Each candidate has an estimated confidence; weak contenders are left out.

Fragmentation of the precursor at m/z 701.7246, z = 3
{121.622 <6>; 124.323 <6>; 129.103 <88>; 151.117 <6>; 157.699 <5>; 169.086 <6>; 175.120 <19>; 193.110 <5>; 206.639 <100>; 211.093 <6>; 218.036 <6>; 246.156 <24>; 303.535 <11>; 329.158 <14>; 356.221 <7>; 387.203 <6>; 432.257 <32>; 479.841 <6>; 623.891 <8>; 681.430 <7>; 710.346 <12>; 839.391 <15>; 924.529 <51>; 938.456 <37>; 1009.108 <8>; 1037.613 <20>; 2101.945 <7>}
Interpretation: RLINALQDLKVEYDGTVR [probable]
Elemental formula: C92H155N27O29
Mass error: +1.7 ppm
Intensity explained: 37%
Cleavages seen: 7 of 17
Observed mass: 2102.152 Da
Labelled peaks: 175.12 (y1) | 432.26 (y4) | 710.35 (y6) | 839.39 (y7) | 938.46 (y8) | 924.53 (b8) | 1037.61 (b9) | 623.89 (b11-H2O++)

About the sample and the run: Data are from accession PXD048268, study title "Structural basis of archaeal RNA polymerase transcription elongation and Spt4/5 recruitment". The sample was obtained from Pyrococcus furiosus. Sample details: material: His-tag affinity eluate from cell lysate; genotype: His-tagged rpoD (RNA polymerase subunit D); treatment: pulldown bait: His-tagged RNA polymerase; time: 12 hours growth; medium: half-strength SME with yeast extract, peptone, pyruvate; setting: 95 °C, anaerobic. Protease for the digest: trypsin. Recorded on Q Exactive HF.